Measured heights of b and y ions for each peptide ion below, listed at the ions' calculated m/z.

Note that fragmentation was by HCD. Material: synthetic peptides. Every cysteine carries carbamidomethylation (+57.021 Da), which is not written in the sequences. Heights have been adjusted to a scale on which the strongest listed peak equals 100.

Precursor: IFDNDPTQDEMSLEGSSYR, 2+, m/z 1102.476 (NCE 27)
175.12 : 10% (y1), 261.16 : 25% (b2), 376.19 : 14% (b3), 425.21 : 15% (y3), 512.25 : 9% (y4), 569.27 : 55% (y5), 605.26 : 59% (b5), 698.31 : 35% (y6), 800.35 : 51% (y14^2), 811.39 : 18% (y7),
857.86 : 15% (y15^2), 898.43 : 56% (y8), 1029.47 : 24% (y9), 1046.44 : 21% (b9), 1158.51 : 23% (y10), 1175.49 : 8% (b10), 1273.54 : 44% (y11), 1401.60 : 15% (y12), 1502.64 : 10% (y13), 1599.70 : 100% (y14),
1714.72 : 11% (y15)

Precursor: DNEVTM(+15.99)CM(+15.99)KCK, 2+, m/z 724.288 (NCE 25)
147.11 : 16% (y1), 230.08 : 43% (b2), 307.14 : 32% (y2), 359.12 : 93% (b3), 435.24 : 8% (y3), 458.19 : 33% (b4), 495.70 : 12% (y7^2), 545.23 : 65% (y8^2), 559.24 : 13% (b5), 609.75 : 40% (y9^2),
666.77 : 87% (y10^2), 742.30 : 31% (y5), 889.34 : 29% (y6), 990.39 : 100% (y7), 1089.46 : 16% (y8)

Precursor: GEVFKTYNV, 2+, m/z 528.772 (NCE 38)
118.09 : 20% (y1), 187.07 : 100% (b2), 232.13 : 22% (y2), 286.14 : 31% (b3), 395.19 : 4% (y3), 433.21 : 6% (b4), 496.24 : 4% (y4), 561.30 : 4% (b5), 624.34 : 24% (y5), 662.35 : 10% (b6),
771.40 : 18% (y6), 825.41 : 3% (b7), 870.47 : 3% (y7), 939.46 : 1% (b8)

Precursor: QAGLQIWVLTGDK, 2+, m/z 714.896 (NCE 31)
147.11 : 8% (y1), 200.10 : 26% (b2), 257.12 : 16% (b3), 262.14 : 8% (y2), 319.16 : 24% (y3), 370.21 : 21% (b4), 409.72 : 1% (y7^2), 420.21 : 50% (y4), 498.27 : 5% (b5), 530.30 : 1% (y9^2),
533.29 : 56% (y5), 611.35 : 3% (b6), 632.36 : 40% (y6), 797.43 : 1% (b7), 818.44 : 100% (y7), 931.52 : 64% (y8), 1059.58 : 43% (y9), 1172.67 : 7% (y10), 1229.69 : 36% (y11), 1300.73 : 7% (y12)

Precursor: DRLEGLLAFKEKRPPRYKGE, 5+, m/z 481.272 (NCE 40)
148.06 : 62% (y1), 272.14 : 20% (b2), 286.15 : 4% (b5^2), 377.55 : 3% (y9^3), 385.22 : 14% (b3), 463.27 : 17% (y11^3), 501.78 : 6% (y8^2), 512.29 : 34% (y12^3), 514.26 : 23% (b4), 535.97 : 28% (y13^3),
565.83 : 43% (y9^2), 571.28 : 100% (b5), 573.66 : 8% (y14^3), 630.35 : 71% (y10^2), 684.37 : 52% (b6), 694.39 : 98% (y11^2), 767.93 : 50% (y12^2), 797.45 : 5% (b7), 803.45 : 30% (y13^2), 846.45 : 30% (y7),
859.99 : 4% (y14^2)

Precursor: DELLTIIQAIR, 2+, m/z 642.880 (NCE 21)
175.12 : 13% (y1), 245.08 : 38% (b2), 288.20 : 12% (y2), 358.16 : 70% (b3), 359.24 : 13% (y3), 407.76 : 1% (y7^2), 464.30 : 5% (y8^2), 471.24 : 31% (b4), 487.30 : 24% (y4), 520.84 : 11% (y9^2),
572.29 : 18% (b5), 600.38 : 58% (y5), 685.38 : 9% (b6), 713.47 : 35% (y6), 798.46 : 7% (b7), 814.51 : 100% (y7), 926.52 : 2% (b8), 927.60 : 37% (y8), 997.56 : 7% (b9), 1040.68 : 8% (y9),
1110.64 : 3% (b10)

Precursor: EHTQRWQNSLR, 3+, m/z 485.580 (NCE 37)
175.12 : 39% (y1), 267.11 : 31% (b2), 288.20 : 5% (y2), 368.16 : 1% (b3), 375.24 : 11% (y3), 419.70 : 1% (b6^2), 480.26 : 13% (y7^2), 489.28 : 22% (y4), 544.29 : 34% (y8^2), 594.82 : 100% (y9^2),
617.34 : 14% (y5), 652.32 : 1% (b5), 663.34 : 5% (y10^2), 803.42 : 21% (y6)

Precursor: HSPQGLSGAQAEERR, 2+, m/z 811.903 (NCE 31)
175.12 : 29% (y1), 225.10 : 39% (b2), 331.22 : 14% (y2), 450.21 : 3% (b4), 460.26 : 10% (y3), 620.32 : 3% (b6), 651.33 : 2% (y12^2), 699.86 : 100% (y13^2), 707.35 : 3% (b7), 724.85 : 7% (b14^2),
743.37 : 30% (y14^2), 764.37 : 3% (b8), 788.40 : 3% (y6), 916.46 : 3% (y8), 1003.49 : 4% (y9), 1163.54 : 6% (b12), 1173.60 : 3% (y11), 1292.59 : 10% (b13), 1398.71 : 14% (y13), 1448.69 : 15% (b14),
1485.74 : 2% (y14)

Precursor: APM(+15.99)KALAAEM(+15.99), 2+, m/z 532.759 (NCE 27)
166.05 : 100% (y1), 169.10 : 3% (b2), 295.10 : 8% (y2), 366.13 : 6% (y3), 385.72 : 2% (b8^2), 437.17 : 4% (y4), 444.23 : 1% (b4), 448.71 : 1% (y8^2), 450.24 : 4% (b9^2), 497.24 : 24% (y9^2),
628.35 : 9% (b6), 699.39 : 10% (b7), 749.39 : 4% (y7), 896.42 : 6% (y8), 899.47 : 29% (b9)